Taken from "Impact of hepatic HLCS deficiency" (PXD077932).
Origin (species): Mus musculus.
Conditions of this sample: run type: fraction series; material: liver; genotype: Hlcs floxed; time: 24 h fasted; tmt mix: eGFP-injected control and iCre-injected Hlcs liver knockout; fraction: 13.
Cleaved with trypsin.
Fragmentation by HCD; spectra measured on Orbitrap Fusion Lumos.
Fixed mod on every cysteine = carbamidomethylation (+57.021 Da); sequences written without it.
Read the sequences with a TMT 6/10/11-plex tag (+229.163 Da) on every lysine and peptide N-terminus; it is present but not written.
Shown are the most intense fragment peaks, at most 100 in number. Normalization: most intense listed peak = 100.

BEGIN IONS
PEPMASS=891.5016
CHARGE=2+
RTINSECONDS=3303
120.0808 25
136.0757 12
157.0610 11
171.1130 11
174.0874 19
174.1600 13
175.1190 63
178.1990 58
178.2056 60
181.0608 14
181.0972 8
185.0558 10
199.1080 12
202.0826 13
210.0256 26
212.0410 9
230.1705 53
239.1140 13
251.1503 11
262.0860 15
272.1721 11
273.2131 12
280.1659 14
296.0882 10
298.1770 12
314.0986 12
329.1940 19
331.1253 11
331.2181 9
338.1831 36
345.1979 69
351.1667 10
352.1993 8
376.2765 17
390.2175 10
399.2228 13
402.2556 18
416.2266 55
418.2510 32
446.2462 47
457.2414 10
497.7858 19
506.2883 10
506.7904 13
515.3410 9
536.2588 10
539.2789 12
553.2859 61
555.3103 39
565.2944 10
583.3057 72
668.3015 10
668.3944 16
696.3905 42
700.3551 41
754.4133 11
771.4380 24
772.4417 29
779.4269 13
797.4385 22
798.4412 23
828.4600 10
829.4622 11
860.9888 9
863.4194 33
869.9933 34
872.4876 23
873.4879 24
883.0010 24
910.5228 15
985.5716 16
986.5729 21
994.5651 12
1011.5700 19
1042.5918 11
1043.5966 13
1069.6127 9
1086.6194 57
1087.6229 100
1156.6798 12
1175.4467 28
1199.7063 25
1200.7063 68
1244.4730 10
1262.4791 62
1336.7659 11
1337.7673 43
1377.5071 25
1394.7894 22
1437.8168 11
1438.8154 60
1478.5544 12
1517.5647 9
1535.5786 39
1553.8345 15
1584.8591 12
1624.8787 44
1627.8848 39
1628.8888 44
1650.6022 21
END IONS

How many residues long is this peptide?
The peptide has 14 residues.

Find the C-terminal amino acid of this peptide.
Residue: arginine (R).

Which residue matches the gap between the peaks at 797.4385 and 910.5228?
Gap 113.0843: leucine or isoleucine (L/I), residue mass 113.0841.

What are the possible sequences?
DTHLTITPTVLGER
Certainty: almost certain, 99%

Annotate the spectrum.
175.1190 (y1), 230.1705 (cleaved tag), 280.1659 (int(PTV-H2O)), 298.1770 (int(PTV)), 345.1979 (b1), 352.1993 (int(THL)), 399.2228 (int(TPTV)), 418.2510 (a2), 446.2462 (b2), 457.2414 (y4-NH3), 506.2883 (b7^2), 506.7904 (b7^2 isotope), 555.3103 (a3), 565.2944 (b3-H2O), 583.3057 (b3), 668.3944 (a4), 696.3905 (b4), 754.4133 (y7-NH3), 771.4380 (y7), 779.4269 (b5-H2O), 797.4385 (b5), 872.4876 (y8), 873.4879 (y8 isotope), 910.5228 (b6), 985.5716 (y9), 1011.5700 (b7), 1086.6194 (y10), 1199.7063 (y11), 1336.7659 (y12), 1437.8168 (y13)

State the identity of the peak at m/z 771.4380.
The ion observed at m/z 771.4380 is y7. It represents the last 7 residues (PTVLGER), charge 1+.

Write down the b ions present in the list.
b1, b2, b3, b4, b5, b6 and b7.